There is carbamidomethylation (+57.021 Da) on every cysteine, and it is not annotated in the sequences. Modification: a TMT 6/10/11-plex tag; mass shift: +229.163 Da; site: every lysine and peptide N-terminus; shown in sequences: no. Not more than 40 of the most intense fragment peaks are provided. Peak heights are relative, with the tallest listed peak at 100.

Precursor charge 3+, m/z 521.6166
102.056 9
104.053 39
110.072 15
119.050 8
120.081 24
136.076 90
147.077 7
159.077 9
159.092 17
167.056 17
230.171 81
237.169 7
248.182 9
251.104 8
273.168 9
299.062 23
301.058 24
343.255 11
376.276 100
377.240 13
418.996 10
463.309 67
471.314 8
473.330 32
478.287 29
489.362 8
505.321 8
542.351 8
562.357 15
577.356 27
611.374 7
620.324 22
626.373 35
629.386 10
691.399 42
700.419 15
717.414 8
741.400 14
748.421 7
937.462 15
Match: FTVNMDYSK
Match confidence: confident
PTMs: only the fixed ones; Chemical formula: C65[13C]8H113N13[15N]2O20S; Theoretical neutral mass: 1561.8216 Da; Precursor error: +4.1 ppm; Bond coverage: 8 of 8; Species: Oreochromis niloticus; Order taken from the database: none
Peaks accounted for: y1 at 376.276; imm(Y) at 136.076; cleaved tag at 230.171; y2 at 463.309; b4 at 691.399; imm(M) at 104.053; y3 at 626.373; b2 at 478.287; b3 at 577.356; imm(F) at 120.081; b6 at 937.462; y4 at 741.400; b1 at 377.240; int(YS) at 251.104

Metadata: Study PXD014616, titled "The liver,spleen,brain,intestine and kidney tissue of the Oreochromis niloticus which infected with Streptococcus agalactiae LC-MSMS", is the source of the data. Sample from Oreochromis niloticus niloticus. Recorded for this sample: fraction: 5. Digestion: trypsin. Fragmentation: HCD; instrument: Q Exactive.